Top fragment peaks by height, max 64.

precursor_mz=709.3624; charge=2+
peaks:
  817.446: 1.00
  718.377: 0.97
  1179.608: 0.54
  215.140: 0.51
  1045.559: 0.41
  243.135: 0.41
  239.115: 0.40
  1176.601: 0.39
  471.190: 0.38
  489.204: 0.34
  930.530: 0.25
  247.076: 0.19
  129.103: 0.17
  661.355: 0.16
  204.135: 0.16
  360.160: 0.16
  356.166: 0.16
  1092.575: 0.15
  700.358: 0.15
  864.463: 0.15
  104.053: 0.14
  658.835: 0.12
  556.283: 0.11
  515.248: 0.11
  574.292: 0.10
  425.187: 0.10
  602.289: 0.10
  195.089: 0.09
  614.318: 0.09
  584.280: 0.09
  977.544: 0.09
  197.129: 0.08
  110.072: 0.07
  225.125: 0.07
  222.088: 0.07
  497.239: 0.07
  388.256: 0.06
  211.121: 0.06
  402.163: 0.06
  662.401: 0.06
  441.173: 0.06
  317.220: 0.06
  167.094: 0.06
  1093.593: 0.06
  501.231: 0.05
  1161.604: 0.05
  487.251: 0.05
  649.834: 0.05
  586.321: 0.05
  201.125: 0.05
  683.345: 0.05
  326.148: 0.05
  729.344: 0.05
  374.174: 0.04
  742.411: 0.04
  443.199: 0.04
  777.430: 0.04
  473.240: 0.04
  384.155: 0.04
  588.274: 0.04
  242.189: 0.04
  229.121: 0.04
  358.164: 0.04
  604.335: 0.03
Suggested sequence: THSDLSDVVAAFR, 0.99
Mods: none; Elemental formula: C61H96N18O21; Precursor error: +7.4 ppm; Explained intensity: 21%; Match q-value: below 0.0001; Protein match: Peptide chain release factor 1 (prfA, A0A4P6HP45); Position in protein: 37-49; Observed mass: 1416.710 Da; Residues the ladder does not order: V8-R13
Peak annotations: 110.072 (H immonium) | 211.121 (a2) | 239.115 (b2) | 326.148 (b3) | 441.173 (b4) | 649.834 (y12-H2O 2+) | 658.835 (y12 2+) | 662.401 (y6) | 700.358 (parent-H2O 2+) | 777.430 (y7) | 864.463 (y8) | 977.544 (y9) | 1092.575 (y10) | 1161.604 (y11-H2O) | 1179.608 (y11)
Probable co-eluting peptide: ELMDIVGGSEALKG (2+), giving 204.135 (y2) | 243.135 (b2) | 317.220 (y3) | 374.174 (b3) | 388.256 (y4) | 489.204 (b4) | 602.289 (b5) | 604.335 (y6) | 661.355 (y7) | 718.377 (y8) | 817.446 (y9) | 930.530 (y10) | 1045.559 (y11) | 1176.601 (y12)

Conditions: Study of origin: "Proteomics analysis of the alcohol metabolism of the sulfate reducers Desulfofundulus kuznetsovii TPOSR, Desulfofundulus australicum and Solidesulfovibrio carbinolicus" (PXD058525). Sample details: material: cells; genotype: wild type; treatment: electron donor: methanol; dose: 20 mM; medium: sulfate basal medium with cobalt and vitamin B12; time: mid-exponential phase. Digestion protease: trypsin. Spectra from Orbitrap Exploris 480, fragmentation method HCD.